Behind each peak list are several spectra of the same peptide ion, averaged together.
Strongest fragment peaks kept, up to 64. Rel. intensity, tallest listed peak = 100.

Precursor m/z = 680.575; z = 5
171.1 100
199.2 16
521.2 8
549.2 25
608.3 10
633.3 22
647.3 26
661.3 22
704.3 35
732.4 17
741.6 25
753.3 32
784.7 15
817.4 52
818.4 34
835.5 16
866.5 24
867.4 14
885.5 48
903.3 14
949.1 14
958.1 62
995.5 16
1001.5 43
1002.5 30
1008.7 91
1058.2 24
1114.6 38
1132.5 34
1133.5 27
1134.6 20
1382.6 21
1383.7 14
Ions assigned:
549.2: y5
753.3: y7 +GF
866.5: y8 +L
995.5: y9 +E
1132.5: y10 +H
1382.6: y12 +HL
741.6: y13^2 +V
958.1: y17^2
1008.7: y18^2 +T
1058.2: y19^2 +V
171.1: b2 +AV
949.1: y17-18^2
1114.6: b11 or y20^2
867.4: y8 13C
1133.5: y10 13C
Top candidate: AVALLPEHALVGLVTFGTQVHLHELGFSDLSK - 90%
Modifications: none
Elemental formula: C157H248N40O44
Bonds covered: 11 of 31
Order not fixed by the main ion series: A1-V2, A3-L13, F16-Q19, H21-L22, G26-F27, S28-K32

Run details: In terms of species, the sample is from Zea mays. Fragmentation | HCD. Expect fragment mass errors of up to 0.5 m/z.